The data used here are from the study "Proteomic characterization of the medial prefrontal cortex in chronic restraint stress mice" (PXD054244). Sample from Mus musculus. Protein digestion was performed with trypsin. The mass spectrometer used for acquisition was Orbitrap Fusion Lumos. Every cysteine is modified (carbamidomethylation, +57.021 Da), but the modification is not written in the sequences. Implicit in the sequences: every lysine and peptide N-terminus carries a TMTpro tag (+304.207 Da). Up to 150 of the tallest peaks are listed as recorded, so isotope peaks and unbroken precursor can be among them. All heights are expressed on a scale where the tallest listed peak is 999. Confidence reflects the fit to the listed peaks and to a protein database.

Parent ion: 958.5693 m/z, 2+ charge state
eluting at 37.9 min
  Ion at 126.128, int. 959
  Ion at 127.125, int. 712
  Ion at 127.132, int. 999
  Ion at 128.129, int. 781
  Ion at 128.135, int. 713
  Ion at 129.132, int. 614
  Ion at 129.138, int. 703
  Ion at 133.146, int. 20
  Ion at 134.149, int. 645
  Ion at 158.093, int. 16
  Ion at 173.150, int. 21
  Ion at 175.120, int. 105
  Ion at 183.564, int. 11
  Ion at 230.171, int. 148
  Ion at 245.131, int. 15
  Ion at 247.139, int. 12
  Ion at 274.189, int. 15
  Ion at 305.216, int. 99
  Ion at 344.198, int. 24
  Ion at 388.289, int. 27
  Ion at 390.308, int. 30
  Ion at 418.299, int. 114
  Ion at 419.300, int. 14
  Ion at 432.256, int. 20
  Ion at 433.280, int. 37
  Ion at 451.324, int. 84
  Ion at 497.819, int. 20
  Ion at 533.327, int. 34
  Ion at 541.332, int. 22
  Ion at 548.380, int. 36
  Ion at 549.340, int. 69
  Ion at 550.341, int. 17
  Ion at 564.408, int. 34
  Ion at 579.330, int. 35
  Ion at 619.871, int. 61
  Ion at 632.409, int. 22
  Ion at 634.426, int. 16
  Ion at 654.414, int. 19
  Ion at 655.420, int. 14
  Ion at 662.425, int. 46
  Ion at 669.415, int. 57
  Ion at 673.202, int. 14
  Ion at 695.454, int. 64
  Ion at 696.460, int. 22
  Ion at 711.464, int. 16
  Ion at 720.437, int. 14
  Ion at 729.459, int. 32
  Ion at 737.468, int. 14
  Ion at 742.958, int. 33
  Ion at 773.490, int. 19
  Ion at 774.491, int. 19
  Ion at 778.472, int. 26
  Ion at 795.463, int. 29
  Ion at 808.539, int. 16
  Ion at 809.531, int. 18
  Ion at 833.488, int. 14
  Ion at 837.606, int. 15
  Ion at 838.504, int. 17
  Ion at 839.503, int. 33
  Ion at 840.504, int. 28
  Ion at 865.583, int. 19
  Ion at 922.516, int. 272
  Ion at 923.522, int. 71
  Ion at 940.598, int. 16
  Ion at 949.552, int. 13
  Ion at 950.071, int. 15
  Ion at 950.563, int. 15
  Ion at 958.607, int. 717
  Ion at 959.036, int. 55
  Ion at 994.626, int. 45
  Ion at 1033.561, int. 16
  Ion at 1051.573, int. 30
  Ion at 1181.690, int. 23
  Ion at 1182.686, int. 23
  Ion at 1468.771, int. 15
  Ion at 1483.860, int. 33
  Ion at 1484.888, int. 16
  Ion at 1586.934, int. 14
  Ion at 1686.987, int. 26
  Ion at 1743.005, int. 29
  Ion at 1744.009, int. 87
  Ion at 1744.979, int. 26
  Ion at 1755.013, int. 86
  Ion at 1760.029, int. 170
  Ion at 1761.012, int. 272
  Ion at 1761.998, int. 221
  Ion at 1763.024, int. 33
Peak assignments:
| m/z | ion |
|---|---|
| 175.120 | y1 +R |
| 274.189 | y2 +V |
| 432.256 | y4 +AS |
| 579.330 | y5 +F |
| 922.516 | y8 +PFV |
| 1051.573 | y9 +E |
| 1483.860 | y10 +K |
| 433.280 | b1 +Q |
| 865.583 | b2 +K |
| 994.626 | b3 +E |
| 619.871 | b5²⁺ +PF |
| 669.415 | b6²⁺ +V |
| 1484.888 | b7 +F |
| 742.958 | b7²⁺ |
| 778.472 | b8²⁺ +A |
| 158.093 | y1-NH3 |
| 344.198 | y3-NH3 |
| 1033.561 | y9-H2O |
| 949.552 | parent-H2O²⁺ |
| 950.071 | parent-NH3²⁺ |
| 305.216 | cleaved tag |
| 126.128 | tag reporter |
| 127.125 | tag reporter |
| 127.132 | tag reporter |
| 128.129 | tag reporter |
| 128.135 | tag reporter |
| 129.132 | tag reporter |
| 129.138 | tag reporter |
| 133.146 | tag reporter |
| 134.149 | tag reporter |
| 923.522 | y8 M+1 |
Call: QKEPFVFASVR
P(correct): 99%
Precursor mass error: +3.3 ppm | Bonds covered: 9 of 10 | Observed mass: 1915.124 Da